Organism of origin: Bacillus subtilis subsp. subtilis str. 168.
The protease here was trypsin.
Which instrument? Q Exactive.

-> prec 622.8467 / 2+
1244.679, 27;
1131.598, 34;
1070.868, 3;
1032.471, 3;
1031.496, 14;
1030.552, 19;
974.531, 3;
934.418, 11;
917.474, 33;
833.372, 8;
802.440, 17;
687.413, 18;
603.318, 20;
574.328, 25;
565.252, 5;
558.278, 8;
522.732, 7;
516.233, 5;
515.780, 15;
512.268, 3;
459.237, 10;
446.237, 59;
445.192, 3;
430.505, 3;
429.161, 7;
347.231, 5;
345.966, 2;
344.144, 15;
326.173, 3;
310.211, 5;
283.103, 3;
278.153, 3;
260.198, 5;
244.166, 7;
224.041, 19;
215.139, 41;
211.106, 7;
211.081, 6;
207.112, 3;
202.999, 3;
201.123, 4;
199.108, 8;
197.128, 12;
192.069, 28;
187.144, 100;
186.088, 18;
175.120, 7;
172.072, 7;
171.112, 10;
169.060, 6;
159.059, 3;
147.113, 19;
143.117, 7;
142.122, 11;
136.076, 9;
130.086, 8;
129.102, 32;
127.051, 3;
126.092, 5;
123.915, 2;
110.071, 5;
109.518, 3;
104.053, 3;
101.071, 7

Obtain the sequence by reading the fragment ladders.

Neutral mass 1243.679 Da (precursor m/z 622.8467, 2+).

y-ion ladder, read starting at the C-terminus, from H2O plus a proton (19.018):
y1 175.120: +156.102 = R
y(n) 446.237: +271.117 = a gap consistent with D + R
y(n) 574.328: +128.091 = K
y(n) 687.413: +113.085 = L/I
y(n) 802.440: +115.027 = D
y(n) 917.474: +115.034 = D
y(n) 1030.552: +113.078 = L/I
y(n) 1131.598: +101.046 = T
The whole peptide (MH+) lies 113.09 above the last y ion, matching L/I

The b ions, taken from the N-terminus, build up from a proton (1.007):
b2 215.139: +214.132 = a gap consistent with L/I + T
b(n) 558.278: +343.139 = an open gap

That gives LTLDDLK[271.117]R; these steps do not settle the rest. L stands for leucine or isoleucine, which have the same mass.

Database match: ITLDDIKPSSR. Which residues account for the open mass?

271.117 Da is PSS, whose residues add up to 271.117.
Whole peptide: calculated 1243.677 Da, measured 1243.679.

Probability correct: 99%
Labelled peaks:
175.120 → y1
187.144 → a2
197.128 → b2-H2O
215.139 → b2
310.211 → b3-H2O
344.144 → int LDD
445.192 → int TLDD
446.237 → y4
459.237 → y8²⁺
515.780 → y9²⁺
558.278 → b5
574.328 → y5
687.413 → y6
802.440 → y7
917.474 → y8
1030.552 → y9
1131.598 → y10
1244.679 → parent